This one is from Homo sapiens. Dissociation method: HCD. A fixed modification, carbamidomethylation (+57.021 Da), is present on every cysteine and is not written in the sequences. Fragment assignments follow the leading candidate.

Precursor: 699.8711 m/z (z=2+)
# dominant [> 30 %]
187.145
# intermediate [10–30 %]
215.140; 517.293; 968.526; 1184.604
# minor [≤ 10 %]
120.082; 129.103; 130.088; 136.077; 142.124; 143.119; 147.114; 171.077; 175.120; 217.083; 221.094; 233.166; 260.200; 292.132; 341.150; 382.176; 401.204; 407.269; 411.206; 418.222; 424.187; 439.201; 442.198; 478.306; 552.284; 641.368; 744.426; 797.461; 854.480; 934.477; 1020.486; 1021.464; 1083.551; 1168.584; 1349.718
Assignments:
- 147.114: y1 +K
- 260.200: y2 +I
- 407.269: y3 +F
- 478.306: y4 +A
- 641.368: y5 +Y
- 797.461: y7 +VG
- 854.480: y8 +G
- 968.526: y9 +N
- 1083.551: y10 +D
- 1184.604: y11 +T
- 215.140: b2 +TI
- 129.103: y1-H2O
- 130.088: y1-NH3
- 187.145: a2
- 217.083: internal TD
- 221.094: internal GY
- 292.132: internal GYA
- 382.176: internal YAF
- 439.201: internal GYAF
- 120.082: F immonium
- 136.077: Y immonium
Matches:
* TITDNGVGYAFIK: 99%
Formula: C64H99N15O20 | Calculated mass: 1397.7191 Da | Precursor error: +6.1 ppm | Source protein: PDZ domain-containing protein GIPC2 (GIPC2, Q8TF65) | Protein's organism: Homo sapiens | Observed mass: 1397.728 Da